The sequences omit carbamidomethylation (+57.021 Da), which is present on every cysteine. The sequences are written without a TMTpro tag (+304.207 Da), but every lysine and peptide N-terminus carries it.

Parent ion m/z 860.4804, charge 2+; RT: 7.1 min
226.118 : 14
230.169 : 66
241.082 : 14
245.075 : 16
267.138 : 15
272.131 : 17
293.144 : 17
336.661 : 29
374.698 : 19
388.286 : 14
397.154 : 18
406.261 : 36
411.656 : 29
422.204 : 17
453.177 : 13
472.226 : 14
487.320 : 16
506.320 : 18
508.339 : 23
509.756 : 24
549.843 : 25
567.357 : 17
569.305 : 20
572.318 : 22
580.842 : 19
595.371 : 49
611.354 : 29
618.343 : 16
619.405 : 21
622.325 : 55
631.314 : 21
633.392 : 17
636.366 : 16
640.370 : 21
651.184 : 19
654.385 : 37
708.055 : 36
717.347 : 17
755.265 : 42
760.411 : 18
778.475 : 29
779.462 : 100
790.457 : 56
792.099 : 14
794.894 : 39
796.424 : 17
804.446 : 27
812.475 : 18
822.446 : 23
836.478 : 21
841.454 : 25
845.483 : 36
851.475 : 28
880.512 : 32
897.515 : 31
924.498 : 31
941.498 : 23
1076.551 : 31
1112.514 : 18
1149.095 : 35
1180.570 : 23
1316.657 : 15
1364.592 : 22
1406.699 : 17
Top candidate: TFTWTPSSGK
Certainty: very high, 99%
Alternative assignments: none in contention
Mods: only the fixed ones
Chemical formula: C67[13C]14H124N14[15N]4O22
Cleavages seen: 6 of 9
Cleavage: one end was not made by the enzyme
Assignments: 508.339 -> y2; 595.371 -> y3; 779.462 -> y5; 880.512 -> y6; 406.261 -> b1; 654.385 -> b3; 941.498 -> b5; 636.366 -> b3-H2O; 822.446 -> b4-H2O; 851.475 -> precursor-H2O 2+

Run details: Species of origin: Homo sapiens. Urea lysis, LysC/trypsin digestion, HLB desalting, TMT labelling with a pooled internal standard per batch, high-pH reversed-phase offline fractionation, nano C18 180-min gradient, data-dependent HCD MS/MS on Orbitrap Astral. Enzyme used for proteolysis: trypsin. How were the spectra acquired? On Orbitrap Astral, using HCD.